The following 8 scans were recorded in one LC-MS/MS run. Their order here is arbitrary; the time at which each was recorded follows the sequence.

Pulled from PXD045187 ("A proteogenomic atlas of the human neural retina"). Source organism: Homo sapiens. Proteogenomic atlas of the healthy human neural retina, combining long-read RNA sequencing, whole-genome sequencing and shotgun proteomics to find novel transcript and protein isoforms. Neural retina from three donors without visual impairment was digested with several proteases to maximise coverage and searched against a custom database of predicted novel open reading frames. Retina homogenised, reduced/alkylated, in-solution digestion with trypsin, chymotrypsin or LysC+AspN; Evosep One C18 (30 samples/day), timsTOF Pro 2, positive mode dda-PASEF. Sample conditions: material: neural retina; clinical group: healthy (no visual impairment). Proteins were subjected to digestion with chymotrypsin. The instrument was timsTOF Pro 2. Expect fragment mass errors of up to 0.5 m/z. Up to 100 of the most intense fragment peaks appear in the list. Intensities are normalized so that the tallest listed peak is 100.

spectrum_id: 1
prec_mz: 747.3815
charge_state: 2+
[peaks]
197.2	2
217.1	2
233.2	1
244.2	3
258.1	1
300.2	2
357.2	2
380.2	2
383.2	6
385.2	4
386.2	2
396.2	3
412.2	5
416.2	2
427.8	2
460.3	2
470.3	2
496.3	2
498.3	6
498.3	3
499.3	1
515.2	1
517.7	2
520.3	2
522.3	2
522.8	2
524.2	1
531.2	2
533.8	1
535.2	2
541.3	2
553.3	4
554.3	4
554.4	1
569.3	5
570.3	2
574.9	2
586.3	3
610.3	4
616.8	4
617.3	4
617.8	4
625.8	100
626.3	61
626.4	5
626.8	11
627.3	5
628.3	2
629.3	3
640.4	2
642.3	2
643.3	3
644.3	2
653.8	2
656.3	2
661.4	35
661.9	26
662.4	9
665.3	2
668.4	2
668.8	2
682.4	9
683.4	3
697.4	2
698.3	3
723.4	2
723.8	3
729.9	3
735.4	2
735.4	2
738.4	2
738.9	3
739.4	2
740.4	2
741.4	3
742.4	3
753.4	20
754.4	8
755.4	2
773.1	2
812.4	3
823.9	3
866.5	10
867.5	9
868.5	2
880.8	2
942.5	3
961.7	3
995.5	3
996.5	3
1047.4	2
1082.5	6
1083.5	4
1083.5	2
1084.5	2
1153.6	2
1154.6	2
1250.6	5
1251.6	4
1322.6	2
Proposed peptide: TAAPASEIAEGLNLH
Estimated confidence: 99%
Fragment matches: b3 = 244.2; y3 = 383.2; b5 = 412.2; y4 = 496.3; y9(2+) = 498.3; y5 = 553.3; b7-H2O = 610.3; y12(2+) = 625.8; y13(2+) = 661.4; y6 = 682.4; y6 iso1 = 683.4; y7-H2O = 735.4; p-H2O(2+) = 738.4; b8 = 741.4; y7 = 753.4; y7 iso1 = 754.4; b9 = 812.4; y8 = 866.5; y9 = 995.5; y10 = 1082.5; y12 = 1250.6; y12 iso1 = 1251.6
RT (min): 29.7

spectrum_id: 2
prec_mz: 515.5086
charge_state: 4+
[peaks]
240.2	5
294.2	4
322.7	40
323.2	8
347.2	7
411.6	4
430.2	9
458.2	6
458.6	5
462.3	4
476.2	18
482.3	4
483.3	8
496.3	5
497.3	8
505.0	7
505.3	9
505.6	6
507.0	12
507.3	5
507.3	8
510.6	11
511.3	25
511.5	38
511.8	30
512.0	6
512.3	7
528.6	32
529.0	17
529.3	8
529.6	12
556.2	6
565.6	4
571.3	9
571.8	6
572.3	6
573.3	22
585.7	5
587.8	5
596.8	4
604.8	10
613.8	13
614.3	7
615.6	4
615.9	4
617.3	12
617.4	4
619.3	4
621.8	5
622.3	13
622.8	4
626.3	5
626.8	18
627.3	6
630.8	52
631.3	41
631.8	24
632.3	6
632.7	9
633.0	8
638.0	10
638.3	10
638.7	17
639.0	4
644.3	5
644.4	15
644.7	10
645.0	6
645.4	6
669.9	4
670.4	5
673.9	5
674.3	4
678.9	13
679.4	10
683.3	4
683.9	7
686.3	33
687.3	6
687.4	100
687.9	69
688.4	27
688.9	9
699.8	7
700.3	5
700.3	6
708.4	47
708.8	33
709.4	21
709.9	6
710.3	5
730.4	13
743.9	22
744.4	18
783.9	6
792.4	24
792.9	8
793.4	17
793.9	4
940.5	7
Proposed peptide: KCDEPILSNRSGDHRGKF
Estimated confidence: 99%
Fragment matches: y2 = 294.2; y5(2+) = 322.7; b3 = 347.2; b4 = 476.2; y4 = 507.3; p-H2O(4+) = 511.3; y14(3+) = 528.6; b5 = 573.3; y11(2+) = 630.8; y5 = 644.4; b6 = 686.3; y12(2+) = 687.4; b13(2+) = 708.4; y13(2+) = 743.9; y14(2+) = 792.4
RT (min): 11.7

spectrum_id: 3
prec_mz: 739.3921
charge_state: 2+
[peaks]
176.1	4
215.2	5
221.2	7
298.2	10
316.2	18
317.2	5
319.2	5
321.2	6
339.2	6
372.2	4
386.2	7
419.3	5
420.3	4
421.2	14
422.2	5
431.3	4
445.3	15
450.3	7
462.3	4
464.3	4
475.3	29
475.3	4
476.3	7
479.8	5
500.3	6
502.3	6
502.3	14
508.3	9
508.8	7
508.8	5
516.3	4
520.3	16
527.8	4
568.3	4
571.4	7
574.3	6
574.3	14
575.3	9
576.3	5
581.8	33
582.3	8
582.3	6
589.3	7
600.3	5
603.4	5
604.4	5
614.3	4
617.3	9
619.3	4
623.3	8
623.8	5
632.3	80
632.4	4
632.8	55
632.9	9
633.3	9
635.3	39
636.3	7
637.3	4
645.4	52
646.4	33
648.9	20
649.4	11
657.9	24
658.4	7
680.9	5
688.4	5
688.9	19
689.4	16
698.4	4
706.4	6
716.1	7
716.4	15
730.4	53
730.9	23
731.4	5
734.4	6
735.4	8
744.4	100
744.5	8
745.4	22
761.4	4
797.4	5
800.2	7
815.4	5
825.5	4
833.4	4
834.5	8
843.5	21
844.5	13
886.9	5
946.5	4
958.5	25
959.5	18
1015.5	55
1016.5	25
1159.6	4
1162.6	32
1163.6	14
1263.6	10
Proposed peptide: TLTFGDVVAVRHY
Estimated confidence: 99%
Fragment matches: b2 = 215.2; b3-H2O = 298.2; b3 = 316.2; y2 = 319.2; b4-H2O = 445.3; y3 = 475.3; y8(2+) = 479.8; b5-H2O = 502.3; y9(2+) = 508.3; b5 = 520.3; y4 = 574.3; y10(2+) = 581.8; b6-H2O = 617.3; y11(2+) = 632.3; b6 = 635.3; b6 iso1 = 636.3; y5 = 645.4; b12(2+) = 648.9; y12(2+) = 688.9; a7 = 706.4; b7-H2O = 716.4; p-H2O(2+) = 730.4; b7 = 734.4; y6 = 744.4; b8-H2O = 815.4; y7-H2O = 825.5; b8 = 833.4; y7 = 843.5; y7 iso1 = 844.5; y8 = 958.5; y8 iso1 = 959.5; y9 = 1015.5; y9 iso1 = 1016.5; b11 = 1159.6; y10 = 1162.6; y10 iso1 = 1163.6; y11 = 1263.6
RT (min): 28.9

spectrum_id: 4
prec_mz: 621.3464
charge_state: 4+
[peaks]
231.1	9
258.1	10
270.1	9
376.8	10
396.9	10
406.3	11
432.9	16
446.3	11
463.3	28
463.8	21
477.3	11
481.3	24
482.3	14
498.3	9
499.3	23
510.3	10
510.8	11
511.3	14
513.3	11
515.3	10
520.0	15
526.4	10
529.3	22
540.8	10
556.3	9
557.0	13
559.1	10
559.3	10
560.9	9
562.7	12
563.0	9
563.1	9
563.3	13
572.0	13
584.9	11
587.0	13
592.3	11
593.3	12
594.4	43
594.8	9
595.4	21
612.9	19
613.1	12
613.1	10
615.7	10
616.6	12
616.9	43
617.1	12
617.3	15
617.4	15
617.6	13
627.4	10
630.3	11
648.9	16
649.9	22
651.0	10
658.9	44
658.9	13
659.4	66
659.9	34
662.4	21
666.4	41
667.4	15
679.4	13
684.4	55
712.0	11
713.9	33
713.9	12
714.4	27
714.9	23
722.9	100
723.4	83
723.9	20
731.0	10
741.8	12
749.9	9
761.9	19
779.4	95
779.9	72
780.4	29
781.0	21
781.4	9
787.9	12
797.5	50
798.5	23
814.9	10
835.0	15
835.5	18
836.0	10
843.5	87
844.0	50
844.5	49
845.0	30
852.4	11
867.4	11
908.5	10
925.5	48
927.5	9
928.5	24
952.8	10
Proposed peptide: EKQLQGIQIQEAETRDQVKKL
Estimated confidence: 99%
Fragment matches: b2 = 258.1; b4 = 499.3; y10(2+) = 594.4; p-H2O(4+) = 616.9; b5 = 627.4; y11(2+) = 658.9; b17(3+) or b6-H2O = 666.4; b6 = 684.4; y12(2+) = 722.9; y13(2+) = 779.4; b7 = 797.5; b7 iso1 = 798.5; y14(2+) = 843.5; b8 = 925.5; y16(2+) = 928.5
RT (min): 20.3

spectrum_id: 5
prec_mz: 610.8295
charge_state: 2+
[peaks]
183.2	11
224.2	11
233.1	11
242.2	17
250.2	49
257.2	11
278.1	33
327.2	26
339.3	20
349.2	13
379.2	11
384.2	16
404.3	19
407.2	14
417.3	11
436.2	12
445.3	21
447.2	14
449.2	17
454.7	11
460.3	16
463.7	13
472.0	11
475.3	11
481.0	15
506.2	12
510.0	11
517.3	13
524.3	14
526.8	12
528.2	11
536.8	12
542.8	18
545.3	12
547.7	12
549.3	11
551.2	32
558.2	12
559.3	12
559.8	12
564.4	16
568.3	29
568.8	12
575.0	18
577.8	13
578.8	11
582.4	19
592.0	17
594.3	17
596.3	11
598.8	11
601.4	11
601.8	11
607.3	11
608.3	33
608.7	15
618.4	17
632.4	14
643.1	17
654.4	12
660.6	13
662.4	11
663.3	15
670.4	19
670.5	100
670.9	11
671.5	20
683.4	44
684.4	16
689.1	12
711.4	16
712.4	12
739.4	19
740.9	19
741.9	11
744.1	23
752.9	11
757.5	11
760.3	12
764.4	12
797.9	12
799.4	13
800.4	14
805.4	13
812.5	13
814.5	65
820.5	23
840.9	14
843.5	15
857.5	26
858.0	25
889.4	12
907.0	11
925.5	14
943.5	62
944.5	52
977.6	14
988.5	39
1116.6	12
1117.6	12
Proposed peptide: NYEGSPIKVTL
Estimated confidence: 99%
Fragment matches: y2 = 233.1; a2 = 250.2; b2 = 278.1; a3 = 379.2; b3 = 407.2; b4-NH3 = 447.2; y4 = 460.3; b5 = 551.2; p-H2O(2+) = 601.8; y6 = 670.5; y7 = 757.5; y8 = 814.5; b8 = 889.4; y9-H2O = 925.5; y9 = 943.5; b9 = 988.5
RT (min): 28.6

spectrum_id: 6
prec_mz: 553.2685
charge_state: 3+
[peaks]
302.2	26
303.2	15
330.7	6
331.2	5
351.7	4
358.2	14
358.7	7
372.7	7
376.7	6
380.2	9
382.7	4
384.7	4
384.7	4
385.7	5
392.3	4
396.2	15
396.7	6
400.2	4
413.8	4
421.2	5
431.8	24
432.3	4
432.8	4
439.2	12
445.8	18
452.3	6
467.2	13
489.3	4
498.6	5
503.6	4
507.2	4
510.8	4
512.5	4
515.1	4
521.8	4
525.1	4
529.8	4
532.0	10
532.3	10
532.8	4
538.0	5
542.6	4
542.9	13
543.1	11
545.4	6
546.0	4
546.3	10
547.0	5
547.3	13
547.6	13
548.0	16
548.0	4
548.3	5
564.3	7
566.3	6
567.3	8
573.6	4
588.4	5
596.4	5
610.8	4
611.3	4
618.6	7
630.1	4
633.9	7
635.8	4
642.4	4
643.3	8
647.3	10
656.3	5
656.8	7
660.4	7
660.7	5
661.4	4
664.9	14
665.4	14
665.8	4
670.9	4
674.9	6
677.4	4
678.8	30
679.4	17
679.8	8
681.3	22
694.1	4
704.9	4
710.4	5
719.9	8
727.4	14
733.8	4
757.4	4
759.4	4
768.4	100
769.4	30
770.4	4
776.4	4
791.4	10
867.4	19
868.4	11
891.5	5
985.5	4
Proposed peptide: KRIM(+15.99)DMVSNQHPW
Estimated confidence: 99%
Fragment matches: y2 = 302.2; b3-H2O = 380.2; b6(2+) = 396.2; y3 = 439.2; b7(2+) = 445.8; b4 = 545.4; b9(2+) = 546.3; p-H2O(3+) = 547.6; y4 = 567.3; b5-H2O = 642.4; b5 = 660.4; y5 = 681.3; b12(2+) = 727.4; y6 = 768.4; y6 iso1 = 769.4; b6 = 791.4; y7 = 867.4; y7 iso1 = 868.4
RT (min): 18.8

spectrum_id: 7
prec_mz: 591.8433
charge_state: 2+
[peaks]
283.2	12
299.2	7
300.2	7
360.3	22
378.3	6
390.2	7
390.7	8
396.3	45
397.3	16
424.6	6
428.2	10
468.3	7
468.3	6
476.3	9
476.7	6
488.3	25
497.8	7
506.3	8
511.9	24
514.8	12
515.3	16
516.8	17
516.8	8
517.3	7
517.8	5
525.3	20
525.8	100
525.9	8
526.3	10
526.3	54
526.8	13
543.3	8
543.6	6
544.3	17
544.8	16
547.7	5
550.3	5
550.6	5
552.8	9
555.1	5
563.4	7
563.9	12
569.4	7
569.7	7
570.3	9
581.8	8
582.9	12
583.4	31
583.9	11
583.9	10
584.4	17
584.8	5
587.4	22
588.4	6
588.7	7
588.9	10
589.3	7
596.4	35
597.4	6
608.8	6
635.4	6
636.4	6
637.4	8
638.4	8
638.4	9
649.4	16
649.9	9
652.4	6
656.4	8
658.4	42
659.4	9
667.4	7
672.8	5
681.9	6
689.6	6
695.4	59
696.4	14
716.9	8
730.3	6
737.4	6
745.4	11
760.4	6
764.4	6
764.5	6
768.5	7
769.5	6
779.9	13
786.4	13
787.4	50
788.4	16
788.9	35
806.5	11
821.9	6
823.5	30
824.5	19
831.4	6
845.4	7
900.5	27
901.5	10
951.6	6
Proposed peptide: GPKIEAVQKVN
Estimated confidence: 99%
Fragment matches: b3 = 283.2; y3 = 360.3; b4-H2O = 378.3; b4 = 396.3; b4 iso1 = 397.3; y4 = 488.3; y9(2+) = 514.8; b5 = 525.3; b10(2+) = 525.8; y5-NH3 = 570.3; p-H2O(2+) = 582.9; y5 = 587.4; y5 iso1 = 588.4; b6 = 596.4; b6 iso1 = 597.4; y6 = 658.4; y6 iso1 = 659.4; a7 = 667.4; b7 = 695.4; b7 iso1 = 696.4; y7 = 787.4; y7 iso1 = 788.4; b8-NH3 = 806.5; b8 = 823.5; b8 iso1 = 824.5; y8 = 900.5; y8 iso1 = 901.5; b9 = 951.6
RT (min): 12.0

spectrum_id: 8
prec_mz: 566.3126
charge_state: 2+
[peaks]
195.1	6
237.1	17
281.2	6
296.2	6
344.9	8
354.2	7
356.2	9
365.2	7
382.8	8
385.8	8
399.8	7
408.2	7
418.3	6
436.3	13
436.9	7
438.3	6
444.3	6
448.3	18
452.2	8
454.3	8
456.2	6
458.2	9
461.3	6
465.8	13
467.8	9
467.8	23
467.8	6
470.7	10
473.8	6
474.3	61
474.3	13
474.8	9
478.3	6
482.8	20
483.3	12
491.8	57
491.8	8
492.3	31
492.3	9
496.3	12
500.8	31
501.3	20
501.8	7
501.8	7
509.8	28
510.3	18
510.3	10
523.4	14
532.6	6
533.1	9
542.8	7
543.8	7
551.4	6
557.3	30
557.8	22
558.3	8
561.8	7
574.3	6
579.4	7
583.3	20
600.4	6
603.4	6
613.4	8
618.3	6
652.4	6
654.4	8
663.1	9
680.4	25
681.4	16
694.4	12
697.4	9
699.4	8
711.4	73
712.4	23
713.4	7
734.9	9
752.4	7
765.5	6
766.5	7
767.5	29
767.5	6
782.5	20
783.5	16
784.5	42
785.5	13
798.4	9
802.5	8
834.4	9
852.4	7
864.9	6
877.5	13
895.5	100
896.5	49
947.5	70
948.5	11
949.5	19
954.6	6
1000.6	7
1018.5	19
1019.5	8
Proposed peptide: IAPRIESKSM
Estimated confidence: 99%
Fragment matches: y2 = 237.1; y3 = 365.2; b4 = 438.3; y4 = 452.2; y8(2+) = 474.3; b9(2+) = 491.8; y9(2+) = 509.8; a5 = 523.4; b5 = 551.4; p-H2O(2+) = 557.3; a6 = 652.4; b6 = 680.4; y6 = 694.4; b7 = 767.5; b8-H2O = 877.5; b8 = 895.5; b8 iso1 = 896.5; y8 = 947.5; y8 iso1 = 948.5; a9 = 954.6; y9-H2O = 1000.6; y9 = 1018.5; y9 iso1 = 1019.5
RT (min): 13.0